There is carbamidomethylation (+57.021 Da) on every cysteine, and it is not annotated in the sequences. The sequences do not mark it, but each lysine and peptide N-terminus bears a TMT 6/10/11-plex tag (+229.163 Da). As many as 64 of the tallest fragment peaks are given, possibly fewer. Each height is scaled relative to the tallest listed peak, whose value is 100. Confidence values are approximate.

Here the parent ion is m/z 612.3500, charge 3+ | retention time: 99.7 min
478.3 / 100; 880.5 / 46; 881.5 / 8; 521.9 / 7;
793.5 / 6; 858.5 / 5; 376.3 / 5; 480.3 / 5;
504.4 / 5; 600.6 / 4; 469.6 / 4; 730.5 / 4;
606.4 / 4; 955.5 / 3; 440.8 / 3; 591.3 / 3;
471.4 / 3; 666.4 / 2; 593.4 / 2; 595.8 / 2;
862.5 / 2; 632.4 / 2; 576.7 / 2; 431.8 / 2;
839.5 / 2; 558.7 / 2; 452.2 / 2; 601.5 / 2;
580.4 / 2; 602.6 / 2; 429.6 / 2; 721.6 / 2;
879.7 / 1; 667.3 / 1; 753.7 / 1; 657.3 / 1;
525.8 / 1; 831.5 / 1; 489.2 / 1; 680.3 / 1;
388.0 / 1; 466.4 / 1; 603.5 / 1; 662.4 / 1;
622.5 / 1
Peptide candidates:
1. YSISLSPPEQQK - 99%
Modified residues: only the fixed ones | Precursor error: +2.2 ppm | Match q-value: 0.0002 | From protein: Arf-GAP with coiled-coil, ANK repeat and PH domain-containing protein 2 (ACAP2, Q15057) | Residues: 516-527 | Protein's organism: Homo sapiens | Order not fixed by the main ion series: Y1-S2, I3-L5, P8-E9
Fragment matches: 478.3 -> y6^2 | 880.5 -> b6 | 881.5 -> b6+i | 521.9 -> y7^2 | 793.5 -> b5 | 858.5 -> y5 | 376.3 -> y1 | 480.3 -> b2 | 504.4 -> y2 | 730.5 -> b11^2 | 955.5 -> y6 | 440.8 -> b6^2 | 666.4 -> b10^2 | 862.5 -> b6-H2O | 632.4 -> y3 | 431.8 -> b6-H2O^2

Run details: Derived from Homo sapiens. Sample conditions: run type: fraction series; strain: Jurkat; material: cells; health: T-cell acute lymphoblastic leukemia cell line; time: 4 hours; tmt channels: vehicle (DMSO) x3, ALV1 1 µM, ALV2 1 µM; fraction: 7. The protease used was trypsin. Data were collected with CID fragmentation on Orbitrap Fusion Lumos. Fragments were measured at unit resolution, so match them within 0.5 m/z.